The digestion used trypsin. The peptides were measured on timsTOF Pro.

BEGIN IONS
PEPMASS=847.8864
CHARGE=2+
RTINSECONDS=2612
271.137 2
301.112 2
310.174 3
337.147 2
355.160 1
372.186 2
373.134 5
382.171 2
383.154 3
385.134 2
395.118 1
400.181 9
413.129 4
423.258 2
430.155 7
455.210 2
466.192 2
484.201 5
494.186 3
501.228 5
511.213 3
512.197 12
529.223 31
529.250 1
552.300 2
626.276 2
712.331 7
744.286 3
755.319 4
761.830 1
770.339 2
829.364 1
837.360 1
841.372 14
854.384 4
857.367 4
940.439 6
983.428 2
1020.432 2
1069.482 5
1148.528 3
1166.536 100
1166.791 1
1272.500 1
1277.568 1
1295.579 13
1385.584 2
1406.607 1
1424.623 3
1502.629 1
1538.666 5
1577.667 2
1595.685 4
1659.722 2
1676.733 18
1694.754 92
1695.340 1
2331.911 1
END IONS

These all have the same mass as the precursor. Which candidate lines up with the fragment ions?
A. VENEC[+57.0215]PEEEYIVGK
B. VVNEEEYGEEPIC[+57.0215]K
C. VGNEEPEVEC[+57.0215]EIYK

Candidate C. Looking at matched b and y ions, we get 1 for A, 1 for B and 21 for C.

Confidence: 0.99
Marked peaks:
* 271.137 = b3
* 301.112 = internal GNE
* 310.174 = y2
* 372.186 = a4
* 373.134 = internal NEE
* 382.171 = b4-H2O
* 383.154 = b4-NH3
* 400.181 = b4
* 423.258 = y3
* 430.155 = internal GNEE
* 455.210 = internal EPEV
* 501.228 = a5
* 511.213 = b5-H2O
* 512.197 = b5-NH3
* 529.223 = b5
* 552.300 = y4
* 626.276 = b6
* 712.331 = y5
* 744.286 = internal PEVEC[+57.0215]E
* 755.319 = b7
* 837.360 = b8-NH3
* 841.372 = y6
* 854.384 = b8
* 940.439 = y7
* 983.428 = b9
* 1069.482 = y8
* 1148.528 = y9-H2O
* 1166.536 = y9
* 1272.500 = b11
* 1277.568 = y10-H2O
* 1295.579 = y10
* 1385.584 = b12
* 1406.607 = y11-H2O
* 1424.623 = y11
* 1538.666 = y12
* 1577.667 = y13-H2O
* 1595.685 = y13
* 1694.754 = precursor